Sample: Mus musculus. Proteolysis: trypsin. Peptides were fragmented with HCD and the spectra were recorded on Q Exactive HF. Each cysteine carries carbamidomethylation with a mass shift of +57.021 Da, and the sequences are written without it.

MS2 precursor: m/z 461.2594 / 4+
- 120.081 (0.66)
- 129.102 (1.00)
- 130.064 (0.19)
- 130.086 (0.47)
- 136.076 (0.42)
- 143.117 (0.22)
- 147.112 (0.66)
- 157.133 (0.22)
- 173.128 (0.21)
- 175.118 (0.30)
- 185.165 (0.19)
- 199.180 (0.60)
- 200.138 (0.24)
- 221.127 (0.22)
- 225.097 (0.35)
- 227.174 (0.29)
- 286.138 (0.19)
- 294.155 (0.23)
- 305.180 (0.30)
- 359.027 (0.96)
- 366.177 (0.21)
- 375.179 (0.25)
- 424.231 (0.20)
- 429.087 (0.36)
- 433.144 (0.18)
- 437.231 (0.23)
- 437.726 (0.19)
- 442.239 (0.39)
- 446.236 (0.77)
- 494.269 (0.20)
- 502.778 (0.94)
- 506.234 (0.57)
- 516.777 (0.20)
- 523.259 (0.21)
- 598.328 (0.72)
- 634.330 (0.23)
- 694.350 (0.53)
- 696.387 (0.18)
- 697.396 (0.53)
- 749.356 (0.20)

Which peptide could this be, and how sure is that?
RFSDKDGLLIVGVHSAK [0.99]

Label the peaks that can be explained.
{"y1-H2O": 129.102, "y6": 598.328, "imm F": 120.081, "y1": 147.112, "b4": 506.234, "y7": 697.396, "y1-NH3": 130.086, "y4": 442.239, "y3": 305.180, "b6 2+": 375.179, "y2-H2O": 200.138, "b5": 634.330, "int(GVH)": 294.155, "b6-H2O 2+": 366.177, "b9 2+": 516.777, "b6": 749.356, "y4-H2O": 424.231, "int(DGL)": 286.138}

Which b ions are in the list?
b4, b5, b6 and b9.

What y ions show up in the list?
y1, y3, y4, y6 and y7.

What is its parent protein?
NHL repeat-containing protein 2 (Nhlrc2, Q8BZW8), residues 106 to 122.